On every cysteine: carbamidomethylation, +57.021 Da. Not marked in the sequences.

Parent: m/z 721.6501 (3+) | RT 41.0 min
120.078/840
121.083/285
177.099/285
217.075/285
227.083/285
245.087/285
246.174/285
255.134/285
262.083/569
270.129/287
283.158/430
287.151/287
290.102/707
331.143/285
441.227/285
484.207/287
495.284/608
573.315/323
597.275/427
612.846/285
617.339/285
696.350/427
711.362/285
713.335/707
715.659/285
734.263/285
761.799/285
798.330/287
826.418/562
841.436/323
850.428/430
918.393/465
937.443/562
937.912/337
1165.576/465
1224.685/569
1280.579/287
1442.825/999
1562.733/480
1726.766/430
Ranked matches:
1) CEFGFELDADEHHCVAVK [0.60]
Fragment matches: 262.083 -> a2, 696.350 -> y6-NH3, 850.428 -> y7, 937.443 -> y16^2, 1280.579 -> y11, 1726.766 -> y15

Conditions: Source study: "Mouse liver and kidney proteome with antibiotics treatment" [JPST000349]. The sample originates from Mus musculus. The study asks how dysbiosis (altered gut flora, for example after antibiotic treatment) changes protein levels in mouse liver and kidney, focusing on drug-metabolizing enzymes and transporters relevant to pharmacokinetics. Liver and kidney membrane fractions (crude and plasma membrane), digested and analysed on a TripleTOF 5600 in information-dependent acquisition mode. The sample: material: kidney. The protease here was trypsin. Instrument of acquisition: TripleTOF 5600.